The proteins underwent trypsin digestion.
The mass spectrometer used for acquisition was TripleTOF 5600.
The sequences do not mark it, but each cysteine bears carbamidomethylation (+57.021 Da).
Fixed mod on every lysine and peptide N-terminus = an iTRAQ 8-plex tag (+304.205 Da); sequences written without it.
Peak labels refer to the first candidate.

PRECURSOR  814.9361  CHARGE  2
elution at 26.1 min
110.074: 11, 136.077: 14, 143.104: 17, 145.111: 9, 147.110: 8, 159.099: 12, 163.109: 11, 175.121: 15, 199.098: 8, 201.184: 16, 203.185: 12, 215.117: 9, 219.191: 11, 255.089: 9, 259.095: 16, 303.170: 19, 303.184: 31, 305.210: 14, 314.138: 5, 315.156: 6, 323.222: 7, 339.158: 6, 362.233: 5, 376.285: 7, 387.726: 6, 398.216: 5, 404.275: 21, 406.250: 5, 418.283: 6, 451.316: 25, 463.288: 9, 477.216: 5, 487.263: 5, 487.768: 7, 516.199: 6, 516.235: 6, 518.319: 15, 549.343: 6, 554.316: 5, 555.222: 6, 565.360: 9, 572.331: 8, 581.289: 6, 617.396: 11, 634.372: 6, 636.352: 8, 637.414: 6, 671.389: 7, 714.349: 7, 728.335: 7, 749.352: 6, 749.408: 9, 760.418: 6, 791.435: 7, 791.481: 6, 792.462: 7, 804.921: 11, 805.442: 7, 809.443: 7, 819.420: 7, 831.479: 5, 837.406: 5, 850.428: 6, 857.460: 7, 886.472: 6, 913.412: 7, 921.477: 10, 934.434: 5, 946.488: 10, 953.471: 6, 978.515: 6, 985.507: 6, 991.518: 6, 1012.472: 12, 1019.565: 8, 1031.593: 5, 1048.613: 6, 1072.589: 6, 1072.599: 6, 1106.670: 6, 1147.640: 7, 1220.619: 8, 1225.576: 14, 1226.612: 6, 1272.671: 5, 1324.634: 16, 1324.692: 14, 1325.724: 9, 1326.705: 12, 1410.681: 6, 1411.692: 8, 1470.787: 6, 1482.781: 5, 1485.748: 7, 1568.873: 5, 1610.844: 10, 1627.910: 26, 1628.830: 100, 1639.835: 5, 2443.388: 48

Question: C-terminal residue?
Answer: Residue: arginine (R).

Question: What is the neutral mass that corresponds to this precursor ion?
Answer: Subtract 1.00728 from the m/z and multiply the result by 2: 1627.858 Da.

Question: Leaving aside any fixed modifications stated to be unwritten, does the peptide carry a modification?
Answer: Yes, report deamidation on N9.

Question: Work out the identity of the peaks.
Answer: y1 +R at 175.121, y6 at 728.335, y8 +GQ at 913.412, y9 +V at 1012.472, y11 +NV at 1225.576, b1 +V at 404.275, b2 +N at 518.319, b3 +V at 617.396, b7 at 1048.613, b9 +YN(deam) at 1326.705, y2-NH3 at 215.117, b7-NH3 at 1031.593, a1 at 376.285, imm. Y at 136.077, tag ion at 305.210

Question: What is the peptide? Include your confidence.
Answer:
  VNVVGQFYN(deam)AGR, secure

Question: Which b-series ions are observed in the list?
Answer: b1, b2, b3, b7 and b9.

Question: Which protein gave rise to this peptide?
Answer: Alpha/beta hydrolase fold-3 domain-containing protein (Ahy_B09g100189, A0A444XW04), residues 326 to 337; number of other genes with the same peptide: 1.